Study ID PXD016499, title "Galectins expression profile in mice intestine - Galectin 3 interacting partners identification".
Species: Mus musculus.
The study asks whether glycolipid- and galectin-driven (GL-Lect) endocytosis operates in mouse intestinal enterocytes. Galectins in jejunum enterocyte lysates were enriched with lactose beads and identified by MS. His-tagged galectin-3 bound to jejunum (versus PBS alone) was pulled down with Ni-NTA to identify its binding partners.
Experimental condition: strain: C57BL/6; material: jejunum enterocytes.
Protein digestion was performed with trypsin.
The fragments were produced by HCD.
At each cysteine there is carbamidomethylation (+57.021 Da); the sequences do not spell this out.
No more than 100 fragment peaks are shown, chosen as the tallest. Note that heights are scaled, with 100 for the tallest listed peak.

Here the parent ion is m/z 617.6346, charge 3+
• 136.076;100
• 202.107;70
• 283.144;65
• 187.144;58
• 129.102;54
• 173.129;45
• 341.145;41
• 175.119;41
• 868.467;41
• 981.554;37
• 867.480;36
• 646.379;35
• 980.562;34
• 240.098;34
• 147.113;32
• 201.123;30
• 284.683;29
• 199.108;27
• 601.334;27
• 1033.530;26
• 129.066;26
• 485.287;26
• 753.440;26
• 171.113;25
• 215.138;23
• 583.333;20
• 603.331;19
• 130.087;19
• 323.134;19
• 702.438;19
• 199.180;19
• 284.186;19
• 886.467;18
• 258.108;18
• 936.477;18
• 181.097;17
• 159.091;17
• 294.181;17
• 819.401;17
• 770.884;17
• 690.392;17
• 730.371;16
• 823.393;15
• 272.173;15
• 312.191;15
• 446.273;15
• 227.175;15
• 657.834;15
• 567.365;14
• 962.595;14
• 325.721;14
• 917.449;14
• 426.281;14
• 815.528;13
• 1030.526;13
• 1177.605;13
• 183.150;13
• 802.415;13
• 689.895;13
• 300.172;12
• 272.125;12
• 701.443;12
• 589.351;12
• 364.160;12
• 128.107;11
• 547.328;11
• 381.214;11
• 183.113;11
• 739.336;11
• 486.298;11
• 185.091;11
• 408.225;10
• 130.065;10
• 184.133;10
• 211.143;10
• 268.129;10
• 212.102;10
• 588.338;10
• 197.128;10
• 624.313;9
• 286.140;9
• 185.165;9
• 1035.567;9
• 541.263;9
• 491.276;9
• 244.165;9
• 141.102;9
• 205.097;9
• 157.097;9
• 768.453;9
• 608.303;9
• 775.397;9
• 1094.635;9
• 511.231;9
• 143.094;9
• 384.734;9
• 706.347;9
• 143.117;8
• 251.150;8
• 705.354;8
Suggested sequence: FYPEHFLDAQGH(ox)FVK
Match confidence: 70%
Observed mass: 1849.882 Da
Peak labels: 147.113 is y1 +K | 197.128 is y3(2+) +FV | 603.331 is y5 +GH(ox) | 802.415 is y7 +AQ | 917.449 is y8 +D | 1030.526 is y9 +L | 1177.605 is y10 +F | 657.834 is y11(2+) +H | 770.884 is y13(2+) +PE | 129.102 is y1-18 | 130.087 is y1-17 | 283.144 is a2 | 136.076 is immonium Y